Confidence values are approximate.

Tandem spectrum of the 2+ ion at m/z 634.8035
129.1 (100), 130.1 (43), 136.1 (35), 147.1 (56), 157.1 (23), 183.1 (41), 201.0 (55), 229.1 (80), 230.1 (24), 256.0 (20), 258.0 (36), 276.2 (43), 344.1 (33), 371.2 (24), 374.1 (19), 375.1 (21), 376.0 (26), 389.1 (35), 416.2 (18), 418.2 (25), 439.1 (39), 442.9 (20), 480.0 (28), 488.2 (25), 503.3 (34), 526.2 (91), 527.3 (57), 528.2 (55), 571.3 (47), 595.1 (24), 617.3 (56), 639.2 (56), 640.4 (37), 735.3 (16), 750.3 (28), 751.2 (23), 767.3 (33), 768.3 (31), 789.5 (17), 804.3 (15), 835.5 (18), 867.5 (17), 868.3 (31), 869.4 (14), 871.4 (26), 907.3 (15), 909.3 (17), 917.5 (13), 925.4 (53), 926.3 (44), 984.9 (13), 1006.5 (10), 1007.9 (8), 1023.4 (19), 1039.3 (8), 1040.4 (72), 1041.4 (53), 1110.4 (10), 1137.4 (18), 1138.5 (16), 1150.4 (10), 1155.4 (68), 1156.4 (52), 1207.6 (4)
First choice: LDDGTQISYEK (0.99)
PTMs: none
Chemical formula: C54H85N13O22
Cleavages seen: 10 of 10
Protein: Apoptosis-inducing factor 1, mitochondrial (aifm1.L, A0A1L8F6P6)
Species: Xenopus laevis
Observed mass: 1267.592 Da
Explained peaks: 129.1 y1-H2O | 136.1 imm(Y) | 147.1 y1 | 201.0 a2 | 229.1 b2 | 276.2 y2 | 344.1 b3 | 439.1 y3 | 526.2 y4 | 639.2 y5 | 750.3 y6-NH3 | 767.3 y6 | 868.3 y7 | 869.4 y7 isotope | 925.4 y8 | 1023.4 y9-NH3 | 1040.4 y9 | 1041.4 y9 isotope | 1137.4 y10-H2O | 1155.4 y10 | 1156.4 y10 isotope

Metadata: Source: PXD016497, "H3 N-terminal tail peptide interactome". The sample derives from Xenopus laevis. Sample details: material: egg extract; extract: biotinylated H3.3 N-terminal tail peptide pull-down, streptavidin beads. Protease used: trypsin. The measurements used Orbitrap Fusion as the mass spectrometer and HCD for fragmentation. MS2 resolution: low (0.5 m/z tolerance).